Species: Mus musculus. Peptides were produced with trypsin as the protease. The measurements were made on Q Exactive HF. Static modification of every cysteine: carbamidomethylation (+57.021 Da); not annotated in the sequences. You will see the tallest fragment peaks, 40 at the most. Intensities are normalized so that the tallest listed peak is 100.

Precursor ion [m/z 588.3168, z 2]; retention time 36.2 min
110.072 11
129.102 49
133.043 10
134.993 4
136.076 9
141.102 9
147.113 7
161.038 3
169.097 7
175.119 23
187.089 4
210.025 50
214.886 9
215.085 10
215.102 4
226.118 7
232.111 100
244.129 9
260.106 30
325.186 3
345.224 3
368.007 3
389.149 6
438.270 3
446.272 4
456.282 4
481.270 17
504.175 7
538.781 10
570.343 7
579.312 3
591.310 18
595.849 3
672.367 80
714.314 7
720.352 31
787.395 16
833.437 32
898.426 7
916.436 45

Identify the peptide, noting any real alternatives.
VDKLESELSR (prob. 99%)

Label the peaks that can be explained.
y1 (175.119); y5 (591.310); y6 (720.352); y7 (833.437); y8++ (481.270); y9++ (538.781); b2 (215.102); b4 (456.282); b3-H2O (325.186); b4-H2O (438.270); precursor-H2O++ (579.312)
Probable second peptide in the scan: CVEDPETGLR (2+), giving b2 (260.106); y3 (345.224); b3 (389.149); y4 (446.272); b4 (504.175); y6 (672.367); y7 (787.395); y8 (916.436)